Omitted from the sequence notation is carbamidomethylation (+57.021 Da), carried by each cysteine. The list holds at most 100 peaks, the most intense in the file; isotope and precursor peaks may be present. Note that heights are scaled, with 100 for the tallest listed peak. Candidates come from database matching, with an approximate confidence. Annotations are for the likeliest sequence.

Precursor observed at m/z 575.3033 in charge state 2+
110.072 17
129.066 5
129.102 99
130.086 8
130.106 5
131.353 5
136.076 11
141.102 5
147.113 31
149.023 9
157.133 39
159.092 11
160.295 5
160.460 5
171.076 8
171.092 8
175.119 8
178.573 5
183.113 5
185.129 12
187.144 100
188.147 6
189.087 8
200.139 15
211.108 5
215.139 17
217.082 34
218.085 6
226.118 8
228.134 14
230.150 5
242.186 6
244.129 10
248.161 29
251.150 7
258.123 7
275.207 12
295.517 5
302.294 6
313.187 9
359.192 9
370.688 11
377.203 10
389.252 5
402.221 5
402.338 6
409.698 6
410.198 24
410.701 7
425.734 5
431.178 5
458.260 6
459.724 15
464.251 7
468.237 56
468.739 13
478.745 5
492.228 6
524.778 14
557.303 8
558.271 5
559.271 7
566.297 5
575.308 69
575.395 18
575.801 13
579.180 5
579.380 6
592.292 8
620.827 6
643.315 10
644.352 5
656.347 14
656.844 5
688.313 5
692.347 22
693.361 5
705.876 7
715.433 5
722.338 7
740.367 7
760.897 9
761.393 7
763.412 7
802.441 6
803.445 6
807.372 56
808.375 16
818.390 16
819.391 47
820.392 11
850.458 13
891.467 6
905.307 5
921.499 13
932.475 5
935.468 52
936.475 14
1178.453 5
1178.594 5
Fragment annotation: 147.11 y1 +K | 248.16 y2 +T | 377.20 y3 +E | 492.23 y4 +D | 692.35 y6 +SL | 807.37 y7 +D | 935.47 y8 +K | 468.24 y8^2 | 524.78 y9^2 +L | 215.14 b2 +TL | 458.26 b4 +KD | 129.10 y1-18 | 130.09 y1-17 | 230.15 y2-18 | 359.19 y3-18 | 459.72 y8-17^2 | 187.14 a2 | 566.30 precursor-18^2 | 431.18 int(DSLD) | 130.11 y1-18 isotope | 188.15 a2 isotope | 468.74 y8^2 isotope | 808.38 y7 isotope | 936.48 y8 isotope
Best match: TLKDSLDETK
Confidence in the match: 99%
Modified residues: none
Formula: C48H84N12O20
Mass error: -0.4 ppm
Share of listed intensity explained: 44%
Bond coverage: 8 of 9
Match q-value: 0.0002

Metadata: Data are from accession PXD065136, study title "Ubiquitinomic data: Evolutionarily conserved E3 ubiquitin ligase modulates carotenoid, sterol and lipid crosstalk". Sample origin: Phaffia rhodozyma. Sample details: strain: CBS 6938; genotype: wild type; material: cells; time: 12 h culture; extract: K-ε-GG ubiquitin remnant peptide enrichment. Digested with trypsin. How were the spectra acquired? On Q Exactive HF-X, using HCD.